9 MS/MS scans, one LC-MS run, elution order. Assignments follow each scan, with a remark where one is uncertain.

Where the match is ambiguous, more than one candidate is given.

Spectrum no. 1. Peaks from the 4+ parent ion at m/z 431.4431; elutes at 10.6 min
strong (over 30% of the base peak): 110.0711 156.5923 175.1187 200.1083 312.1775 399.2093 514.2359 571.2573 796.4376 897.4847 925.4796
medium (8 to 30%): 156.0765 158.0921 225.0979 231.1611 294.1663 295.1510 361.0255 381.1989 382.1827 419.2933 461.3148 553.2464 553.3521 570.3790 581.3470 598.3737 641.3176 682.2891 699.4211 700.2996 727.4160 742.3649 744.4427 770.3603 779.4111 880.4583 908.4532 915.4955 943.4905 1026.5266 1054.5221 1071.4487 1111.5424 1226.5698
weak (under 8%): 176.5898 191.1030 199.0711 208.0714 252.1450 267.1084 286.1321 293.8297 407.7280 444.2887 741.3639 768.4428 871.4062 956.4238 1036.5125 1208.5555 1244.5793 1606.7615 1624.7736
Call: [+304.2071]-RHES[+79.9663]EEGDSHR
ID confidence: near certain
Modified residues: a TMTpro tag on the N-terminus and phosphorylation on S4
Monoisotopic mass: 1721.7443 Da
Precursor error: -0.6 ppm
Neutral mass: 1721.743 Da
Residues the ladder does not order: S4-E5
Ion assignments: 175.1187 = y1, 312.1775 = y2, 156.5923 = y2++, 399.2093 = y3, 200.1083 = y3++, 514.2359 = y4, 571.2573 = y5, 286.1321 = y5++, 700.2996 = y6, 461.3148 = b1, 231.1611 = b1++, 598.3737 = b2, 727.4160 = b3, 158.0921 = y1-NH3, 294.1663 = y2-H2O, 295.1510 = y2-NH3, 381.1989 = y3-H2O, 382.1827 = y3-NH3, 191.1030 = y3-H2O++, 553.2464 = y5-H2O, 682.2891 = y6-H2O, 581.3470 = b2-NH3, 796.4376 = b4-H3PO4, 925.4796 = b5-H3PO4, 1054.5221 = b6-H3PO4, 1111.5424 = b7-H3PO4, 1226.5698 = b8-H3PO4, 570.3790 = a2, 699.4211 = a3, 225.0979 = int. SH, 267.1084 = int. HE, 110.0711 = imm H

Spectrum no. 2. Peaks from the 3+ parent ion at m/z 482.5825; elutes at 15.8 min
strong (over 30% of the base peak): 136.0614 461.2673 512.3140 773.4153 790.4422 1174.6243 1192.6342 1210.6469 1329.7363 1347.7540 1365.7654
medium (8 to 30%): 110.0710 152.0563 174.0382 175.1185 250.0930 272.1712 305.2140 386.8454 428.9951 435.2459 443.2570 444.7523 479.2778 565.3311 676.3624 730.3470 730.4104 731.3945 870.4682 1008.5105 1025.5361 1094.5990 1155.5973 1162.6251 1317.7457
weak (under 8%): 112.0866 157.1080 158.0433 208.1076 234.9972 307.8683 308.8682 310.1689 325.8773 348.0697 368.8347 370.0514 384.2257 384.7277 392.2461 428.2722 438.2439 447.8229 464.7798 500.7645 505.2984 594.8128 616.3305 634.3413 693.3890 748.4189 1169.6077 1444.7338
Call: [+304.2071]-SS[+79.9663]PPQHRPR
ID confidence: very likely
Modified residues: a TMTpro tag on the N-terminus and phosphorylation on S2
Monoisotopic mass: 1444.7261 Da
Precursor error: -0.3 ppm
Neutral mass: 1444.726 Da
Residues the ladder does not order: S2-P3
Ion assignments: 175.1185 = y1, 272.1712 = y2, 428.2722 = y3, 565.3311 = y4, 693.3890 = y5, 790.4422 = y6, 392.2461 = b1, 157.1080 = y1-H2O, 676.3624 = y5-NH3, 773.4153 = y6-NH3, 870.4682 = y7-NH3, 461.2673 = b2-H3PO4, 616.3305 = int. PPQHR, 110.0710 = imm H, 112.0866 = imm R-NH3, 305.2140 = whole tag

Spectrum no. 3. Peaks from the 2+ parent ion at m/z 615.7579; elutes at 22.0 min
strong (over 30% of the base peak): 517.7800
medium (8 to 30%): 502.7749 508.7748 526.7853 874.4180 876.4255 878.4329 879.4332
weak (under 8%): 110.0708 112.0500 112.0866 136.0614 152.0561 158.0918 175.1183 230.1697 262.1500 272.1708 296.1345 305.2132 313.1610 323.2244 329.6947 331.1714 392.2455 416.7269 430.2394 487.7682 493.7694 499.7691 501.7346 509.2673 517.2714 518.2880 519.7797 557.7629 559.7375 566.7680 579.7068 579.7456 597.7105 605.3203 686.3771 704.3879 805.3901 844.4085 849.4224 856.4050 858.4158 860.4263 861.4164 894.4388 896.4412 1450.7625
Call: [+304.2071]-SGS[+79.9663]SVS[+79.9663]SR
ID confidence: likely
Close rivals: [+304.2071]-SGS[+79.9663]SVSS[+79.9663]R (long shot)
Neutral mass: 1229.501 Da
Ion assignments, assuming the first: 175.1183 = y1, 262.1500 = y2, 392.2455 = b1, 158.0918 = y1-NH3, 331.1714 = y3-H3PO4, 430.2394 = y4-H3PO4, 517.2714 = y5-H3PO4, 518.2880 = b3-H3PO4, 605.3203 = b4-H3PO4, 704.3879 = b5-H3PO4, 566.7680 = p-H3PO4++, 112.0866 = imm R-NH3, 305.2132 = whole tag

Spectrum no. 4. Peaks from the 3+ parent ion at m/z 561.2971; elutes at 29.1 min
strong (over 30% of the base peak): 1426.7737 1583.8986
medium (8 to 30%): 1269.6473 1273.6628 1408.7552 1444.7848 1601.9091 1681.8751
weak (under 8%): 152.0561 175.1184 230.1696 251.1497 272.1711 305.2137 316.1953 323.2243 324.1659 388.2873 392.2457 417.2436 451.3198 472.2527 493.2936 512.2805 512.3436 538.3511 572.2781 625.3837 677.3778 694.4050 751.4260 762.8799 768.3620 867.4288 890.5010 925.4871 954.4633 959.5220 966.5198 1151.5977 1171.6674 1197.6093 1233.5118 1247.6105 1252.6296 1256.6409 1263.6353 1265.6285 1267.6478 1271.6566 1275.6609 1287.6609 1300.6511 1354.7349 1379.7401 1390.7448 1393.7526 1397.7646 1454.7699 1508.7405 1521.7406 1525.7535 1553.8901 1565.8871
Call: [+304.2071]-STPSRGS[+79.9663]SSK[+304.2071]
ID confidence: very likely
Modified residues: a TMTpro tag on the N-terminus, phosphorylation on S7 and a TMTpro tag on K10
Monoisotopic mass: 1680.8693 Da
Precursor error: +0.1 ppm
Neutral mass: 1680.869 Da
Residues the ladder does not order: P3-S4
Ion assignments: 451.3198 = y1, 538.3511 = y2, 625.3837 = y3, 392.2457 = b1, 493.2936 = b2, 677.3778 = b4, 417.2436 = b5++, 890.5010 = b6, 694.4050 = y4-H3PO4, 751.4260 = y5-H3PO4, 959.5220 = b7-H3PO4, 1681.8751 = p, 305.2137 = whole tag

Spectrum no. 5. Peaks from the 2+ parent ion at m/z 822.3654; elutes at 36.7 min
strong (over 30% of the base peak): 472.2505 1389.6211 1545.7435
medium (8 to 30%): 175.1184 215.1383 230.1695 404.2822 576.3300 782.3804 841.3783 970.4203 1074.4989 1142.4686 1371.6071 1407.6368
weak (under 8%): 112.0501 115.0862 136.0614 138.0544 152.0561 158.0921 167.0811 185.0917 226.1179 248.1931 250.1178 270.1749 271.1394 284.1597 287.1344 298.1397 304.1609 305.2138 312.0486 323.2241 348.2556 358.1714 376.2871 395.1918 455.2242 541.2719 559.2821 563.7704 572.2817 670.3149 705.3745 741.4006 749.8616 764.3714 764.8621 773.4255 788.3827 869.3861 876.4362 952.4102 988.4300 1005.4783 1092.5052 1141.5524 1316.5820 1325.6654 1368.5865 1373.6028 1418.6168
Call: [+304.2071]-VGDEGNES[+79.9663]PAER
ID confidence: near certain
Modified residues: a TMTpro tag on the N-terminus and phosphorylation on S8
Monoisotopic mass: 1642.7160 Da
Precursor error: +0.1 ppm
Neutral mass: 1642.716 Da
Residues the ladder does not order: G2-D3, G5-N6, P9-A10
Ion assignments: 175.1184 = y1, 304.1609 = y2, 472.2505 = y4, 404.2822 = b1, 576.3300 = b3, 705.3745 = b4, 876.4362 = b6, 1005.4783 = b7, 158.0921 = y1-NH3, 287.1344 = y2-NH3, 358.1714 = y3-NH3, 455.2242 = y4-NH3, 541.2719 = y5-H3PO4, 670.3149 = y6-H3PO4, 841.3783 = y8-H3PO4, 970.4203 = y9-H3PO4, 1142.4686 = y11-H3PO4, 1074.4989 = b8-H3PO4, 376.2871 = a1, 298.1397 = int. PAE, 305.2138 = whole tag

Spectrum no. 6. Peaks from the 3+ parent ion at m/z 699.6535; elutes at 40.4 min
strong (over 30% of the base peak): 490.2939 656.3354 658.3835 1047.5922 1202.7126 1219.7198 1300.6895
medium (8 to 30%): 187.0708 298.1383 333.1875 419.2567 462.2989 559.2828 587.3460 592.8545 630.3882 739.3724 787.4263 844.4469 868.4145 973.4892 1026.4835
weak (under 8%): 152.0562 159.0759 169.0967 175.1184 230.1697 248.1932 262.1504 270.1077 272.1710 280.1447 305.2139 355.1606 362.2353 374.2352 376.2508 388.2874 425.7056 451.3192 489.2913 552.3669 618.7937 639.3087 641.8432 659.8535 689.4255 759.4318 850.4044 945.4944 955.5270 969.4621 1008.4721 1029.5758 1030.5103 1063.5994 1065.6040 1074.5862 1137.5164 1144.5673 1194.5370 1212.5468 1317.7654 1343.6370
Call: [+304.2071]-GGAPAEGEGTET[+79.9663]PPEASR
ID confidence: near certain
Modified residues: a TMTpro tag on the N-terminus and phosphorylation on T12
Monoisotopic mass: 2095.9384 Da
Precursor error: +0.1 ppm
Neutral mass: 2095.939 Da
Residues the ladder does not order: T10-T12, P14-E15
Ion assignments: 175.1184 = y1, 262.1504 = y2, 333.1875 = y3, 559.2828 = y5, 280.1447 = y5++, 656.3354 = y6, 362.2353 = b1, 419.2567 = b2, 490.2939 = b3, 587.3460 = b4, 658.3835 = b5, 787.4263 = b6, 844.4469 = b7, 973.4892 = b8, 1030.5103 = b9, 639.3087 = y6-NH3, 739.3724 = y7-H3PO4, 868.4145 = y8-H3PO4, 969.4621 = y9-H3PO4, 1026.4835 = y10-H3PO4, 1212.5468 = y12-H3PO4, 1343.6370 = b12-H3PO4, 462.2989 = a3, 630.3882 = a5, 759.4318 = a6, 945.4944 = a8, 159.0759 = int. GT, 169.0967 = int. AP, 187.0708 = int. EG, 298.1383 = int. PAE, 355.1606 = int. PAEG, 305.2139 = whole tag

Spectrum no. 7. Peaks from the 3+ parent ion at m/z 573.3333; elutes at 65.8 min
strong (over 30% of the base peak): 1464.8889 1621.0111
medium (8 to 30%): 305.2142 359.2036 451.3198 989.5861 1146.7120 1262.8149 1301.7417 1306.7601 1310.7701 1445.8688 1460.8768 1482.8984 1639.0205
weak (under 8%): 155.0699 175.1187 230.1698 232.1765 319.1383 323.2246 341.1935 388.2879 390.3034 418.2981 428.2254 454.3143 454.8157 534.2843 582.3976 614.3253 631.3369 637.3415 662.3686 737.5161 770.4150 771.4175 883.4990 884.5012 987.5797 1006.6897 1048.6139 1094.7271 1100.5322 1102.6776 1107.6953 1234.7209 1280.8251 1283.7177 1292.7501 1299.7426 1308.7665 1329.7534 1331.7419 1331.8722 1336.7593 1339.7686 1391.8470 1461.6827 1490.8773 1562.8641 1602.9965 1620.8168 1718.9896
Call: [+304.2071]-K[+304.2071]LGVSVS[+79.9663]PSR
ID confidence: very likely
Modified residues: a TMTpro tag on the N-terminus, a TMTpro tag on K1 and phosphorylation on S7
Monoisotopic mass: 1716.9785 Da
Precursor error: -0.2 ppm
Neutral mass: 1716.978 Da
Residues the ladder does not order: L2-G3, S5-S7, P8-S9
Ion assignments: 175.1187 = y1, 359.2036 = y3, 737.5161 = b1, 454.3143 = b3++, 1006.6897 = b4, 341.1935 = y3-H2O, 428.2254 = y4-H3PO4, 614.3253 = y6-H3PO4, 770.4150 = y8-H3PO4, 883.4990 = y9-H3PO4, 305.2142 = whole tag, 454.8157 = b3++ iso1

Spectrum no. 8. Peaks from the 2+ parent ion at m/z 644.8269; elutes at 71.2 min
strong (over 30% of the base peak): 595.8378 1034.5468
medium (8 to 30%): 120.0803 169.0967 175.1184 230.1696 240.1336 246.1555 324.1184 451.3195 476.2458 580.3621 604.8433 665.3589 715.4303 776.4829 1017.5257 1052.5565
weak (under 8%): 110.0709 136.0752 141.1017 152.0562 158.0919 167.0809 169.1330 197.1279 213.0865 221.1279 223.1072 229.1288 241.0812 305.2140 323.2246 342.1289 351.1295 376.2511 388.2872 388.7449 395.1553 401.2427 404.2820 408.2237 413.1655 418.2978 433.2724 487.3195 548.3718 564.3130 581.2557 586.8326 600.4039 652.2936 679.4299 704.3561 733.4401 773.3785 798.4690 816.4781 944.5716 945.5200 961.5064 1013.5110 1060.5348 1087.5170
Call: [+304.2071]-LS[+79.9663]LDTEAR
ID confidence: near certain
Modified residues: a TMTpro tag on the N-terminus and phosphorylation on S2
Monoisotopic mass: 1287.6396 Da
Precursor error: -0.3 ppm
Neutral mass: 1287.639 Da
Residues the ladder does not order: L3-D4, T5-E6
Ion assignments: 175.1184 = y1, 246.1555 = y2, 476.2458 = y4, 704.3561 = y6, 418.2978 = b1, 158.0919 = y1-NH3, 229.1288 = y2-NH3, 773.3785 = y7-H3PO4, 487.3195 = b2-H3PO4, 600.4039 = b3-H3PO4, 715.4303 = b4-H3PO4, 816.4781 = b5-H3PO4, 945.5200 = b6-H3PO4, 595.8378 = p-H3PO4++, 305.2140 = whole tag

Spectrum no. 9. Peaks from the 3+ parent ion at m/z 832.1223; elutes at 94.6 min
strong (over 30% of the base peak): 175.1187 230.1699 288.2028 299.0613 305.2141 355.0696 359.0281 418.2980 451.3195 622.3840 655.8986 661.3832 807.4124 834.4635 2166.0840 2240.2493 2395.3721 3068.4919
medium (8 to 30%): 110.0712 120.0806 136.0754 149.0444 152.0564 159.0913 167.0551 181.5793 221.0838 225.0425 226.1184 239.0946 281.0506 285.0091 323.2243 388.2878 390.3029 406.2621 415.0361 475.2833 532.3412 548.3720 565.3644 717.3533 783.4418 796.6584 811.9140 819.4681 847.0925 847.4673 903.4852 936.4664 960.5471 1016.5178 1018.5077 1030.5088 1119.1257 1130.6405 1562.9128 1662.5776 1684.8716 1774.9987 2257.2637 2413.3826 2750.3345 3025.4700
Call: [+304.2071]-INEWLTK[+304.2071]S[+79.9663]PDGNK[+304.2071]
ID confidence: near certain
Modified residues: a TMTpro tag on the N-terminus, a TMTpro tag on K7, phosphorylation on S8 and a TMTpro tag on K13
Monoisotopic mass: 2493.3450 Da
Precursor error: +0.0 ppm
Neutral mass: 2493.345 Da
Residues the ladder does not order: T6-S8, P9-D10
Ion assignments: 451.3195 = y1, 565.3644 = y2, 622.3840 = y3, 834.4635 = y5, 418.2980 = b1, 532.3412 = b2, 661.3832 = b3, 847.4673 = b4, 960.5471 = b5, 903.4852 = y6-H3PO4, 1562.9128 = b8-H3PO4, 1774.9987 = b10-H3PO4, 390.3029 = a1, 819.4681 = a4, 159.0913 = imm W, 305.2141 = whole tag

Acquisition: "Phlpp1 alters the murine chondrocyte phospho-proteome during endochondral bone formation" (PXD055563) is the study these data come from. Source organism: Mus musculus. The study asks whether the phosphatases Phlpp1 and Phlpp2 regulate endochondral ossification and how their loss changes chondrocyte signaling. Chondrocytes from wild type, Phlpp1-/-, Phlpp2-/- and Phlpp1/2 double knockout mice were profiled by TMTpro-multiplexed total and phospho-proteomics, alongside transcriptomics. Recorded for this sample: material: chondrocytes; extract: phosphopeptide enriched (Fe-NTA); fraction: 12. Digested with trypsin. The measurements were made on Orbitrap Fusion Lumos.